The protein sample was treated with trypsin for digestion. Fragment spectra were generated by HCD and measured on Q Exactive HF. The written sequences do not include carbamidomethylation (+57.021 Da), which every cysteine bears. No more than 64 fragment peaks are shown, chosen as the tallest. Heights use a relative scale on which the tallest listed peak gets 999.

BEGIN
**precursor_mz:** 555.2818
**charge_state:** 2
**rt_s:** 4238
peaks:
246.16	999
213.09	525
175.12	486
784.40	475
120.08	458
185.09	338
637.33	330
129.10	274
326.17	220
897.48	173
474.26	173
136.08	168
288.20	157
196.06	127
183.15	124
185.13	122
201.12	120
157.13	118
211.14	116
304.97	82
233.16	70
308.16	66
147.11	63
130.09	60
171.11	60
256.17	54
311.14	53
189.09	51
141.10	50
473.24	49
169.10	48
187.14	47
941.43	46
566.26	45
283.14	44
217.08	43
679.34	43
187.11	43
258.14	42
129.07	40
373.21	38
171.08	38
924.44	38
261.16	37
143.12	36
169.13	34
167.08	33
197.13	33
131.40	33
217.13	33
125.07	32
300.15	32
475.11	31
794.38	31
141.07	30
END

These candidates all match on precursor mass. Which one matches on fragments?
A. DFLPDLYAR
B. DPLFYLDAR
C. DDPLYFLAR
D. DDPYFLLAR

Choice B (DPLFYLDAR). Matching b and y ions: 4 for A, 9 for B, 2 for C and 2 for D.

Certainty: almost certain
Assignments: y1 +R at 175.12, y2 +A at 246.16, y4 +LD at 474.26, y5 +Y at 637.33, y6 +F at 784.40, y7 +L at 897.48, b2 +DP at 213.09, b3 +L at 326.17, b4 +F at 473.24, b3-H2O at 308.16, a2 at 185.09, int PL-CO at 183.15, int PL at 211.14, int LF-CO at 233.16, int LF at 261.16, int FY-CO at 283.14, int LDA at 300.15, int FY at 311.14, imm. F at 120.08, imm. Y at 136.08